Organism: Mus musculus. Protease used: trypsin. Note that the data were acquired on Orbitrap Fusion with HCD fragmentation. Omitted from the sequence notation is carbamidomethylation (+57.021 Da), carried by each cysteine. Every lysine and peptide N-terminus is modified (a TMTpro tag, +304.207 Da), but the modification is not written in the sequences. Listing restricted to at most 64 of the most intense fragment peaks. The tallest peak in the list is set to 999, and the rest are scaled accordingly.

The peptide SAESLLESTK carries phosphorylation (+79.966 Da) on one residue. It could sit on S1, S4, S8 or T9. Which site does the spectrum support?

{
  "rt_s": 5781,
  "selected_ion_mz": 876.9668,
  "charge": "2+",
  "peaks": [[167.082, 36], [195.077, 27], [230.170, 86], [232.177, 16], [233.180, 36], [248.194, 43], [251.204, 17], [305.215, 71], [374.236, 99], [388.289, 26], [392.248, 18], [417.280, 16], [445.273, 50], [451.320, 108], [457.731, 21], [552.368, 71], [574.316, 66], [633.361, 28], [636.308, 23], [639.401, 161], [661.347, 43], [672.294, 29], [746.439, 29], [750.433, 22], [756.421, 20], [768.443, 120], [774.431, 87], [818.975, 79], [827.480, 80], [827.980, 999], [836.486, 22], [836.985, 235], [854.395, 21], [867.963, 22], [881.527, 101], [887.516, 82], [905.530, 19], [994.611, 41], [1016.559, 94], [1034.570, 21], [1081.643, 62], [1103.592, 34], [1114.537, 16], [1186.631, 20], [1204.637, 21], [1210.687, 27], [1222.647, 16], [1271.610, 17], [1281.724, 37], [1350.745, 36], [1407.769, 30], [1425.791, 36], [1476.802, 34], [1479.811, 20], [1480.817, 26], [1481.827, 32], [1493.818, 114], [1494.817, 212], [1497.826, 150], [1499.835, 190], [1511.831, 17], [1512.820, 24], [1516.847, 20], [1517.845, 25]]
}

Site = S1; peptide = S[+79.9663]AESLLESTK. Fits S1, not S4: b3 at 672.294, y7 at 1081.643 and y9 at 1281.724. S1 fits y3 at 639.401, y4 at 768.443 and y5 at 881.527; the alternative, S8, fails to. Ion evidence (y3 at 639.401, y4 at 768.443 and y5 at 881.527) fits S1, not T9.

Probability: 99%
Marked peaks:
451.320	y1
552.368	y2
639.401	y3
768.443	y4
881.527	y5
994.611	y6
1081.643	y7
1210.687	y8
1281.724	y9
672.294	b3
1114.537	b7
750.433	y4-H2O
445.273	b2-H3PO4
574.316	b3-H3PO4
661.347	b4-H3PO4
774.431	b5-H3PO4
854.395	b5-H2O
887.516	b6-H3PO4
1016.559	b7-H3PO4
1103.592	b8-H3PO4
1204.637	b9-H3PO4
827.980	precursor-H3PO4++
867.963	precursor-H2O++
305.215	tag ion